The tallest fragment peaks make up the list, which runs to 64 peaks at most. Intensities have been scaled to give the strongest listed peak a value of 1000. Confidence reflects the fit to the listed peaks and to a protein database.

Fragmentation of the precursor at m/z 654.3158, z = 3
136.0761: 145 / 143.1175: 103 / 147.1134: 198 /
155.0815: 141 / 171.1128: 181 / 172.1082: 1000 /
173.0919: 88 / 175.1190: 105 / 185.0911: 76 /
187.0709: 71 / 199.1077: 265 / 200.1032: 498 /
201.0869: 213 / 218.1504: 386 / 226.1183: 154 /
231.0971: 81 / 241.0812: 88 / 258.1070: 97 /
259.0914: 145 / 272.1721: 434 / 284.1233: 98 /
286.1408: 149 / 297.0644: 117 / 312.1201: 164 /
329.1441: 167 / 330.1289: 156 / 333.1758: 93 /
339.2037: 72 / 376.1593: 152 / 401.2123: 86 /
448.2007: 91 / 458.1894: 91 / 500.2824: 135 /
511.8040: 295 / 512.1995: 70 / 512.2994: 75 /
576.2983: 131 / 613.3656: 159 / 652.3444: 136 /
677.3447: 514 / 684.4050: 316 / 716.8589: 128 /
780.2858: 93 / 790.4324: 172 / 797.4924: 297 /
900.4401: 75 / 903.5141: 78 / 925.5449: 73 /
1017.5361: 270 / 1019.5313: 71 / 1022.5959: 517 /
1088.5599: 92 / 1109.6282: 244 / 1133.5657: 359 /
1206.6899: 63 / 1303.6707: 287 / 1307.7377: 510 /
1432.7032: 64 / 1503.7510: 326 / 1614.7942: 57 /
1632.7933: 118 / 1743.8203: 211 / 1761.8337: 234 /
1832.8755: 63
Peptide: (cam)-AAEEAEGLDDLITKDDAK [moderate]
Precursor neutral mass: 1959.926 Da
Explained peaks:
* 147.1134 = y1
* 218.1504 = y2
* 333.1758 = y3
* 448.2007 = y4
* 576.2983 = y5
* 677.3447 = y6
* 790.4324 = y7
* 903.5141 = y8
* 1133.5657 = y10
* 1303.6707 = y12
* 652.3444 = y12 2+
* 1432.7032 = y13
* 716.8589 = y13 2+
* 1503.7510 = y14
* 1632.7933 = y15
* 1761.8337 = y16
* 1832.8755 = y17
* 200.1032 = b2
* 329.1441 = b3
* 458.1894 = b4
* 1614.7942 = y15-H2O
* 172.1082 = a2
* 143.1175 = GL-CO internal
* 171.1128 = GL internal
* 173.0919 = AE-CO internal
* 187.0709 = EG internal
* 201.0869 = AE internal
* 231.0971 = EE-CO internal
* 241.0812 = EE-H2O internal
* 258.1070 = AEG internal
* 259.0914 = EE internal
* 286.1408 = GLD internal
* 312.1201 = AEE-H2O internal
* 330.1289 = AEE internal

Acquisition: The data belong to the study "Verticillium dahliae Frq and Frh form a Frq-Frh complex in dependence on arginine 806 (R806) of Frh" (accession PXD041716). The sample comes from Verticillium dahliae JR2. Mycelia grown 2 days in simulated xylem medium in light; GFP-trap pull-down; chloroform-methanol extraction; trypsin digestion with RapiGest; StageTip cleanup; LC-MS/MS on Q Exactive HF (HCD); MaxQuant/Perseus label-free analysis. Conditions of this sample: strain: JR2; material: mycelium; medium: simulated xylem medium; time: 2 days; extract: GFP pull-down eluate. The digesting enzyme was trypsin. The instrument used was Q Exactive HF. Fragment m/z values are singly charged equivalents where a charge could be assigned, and as recorded otherwise.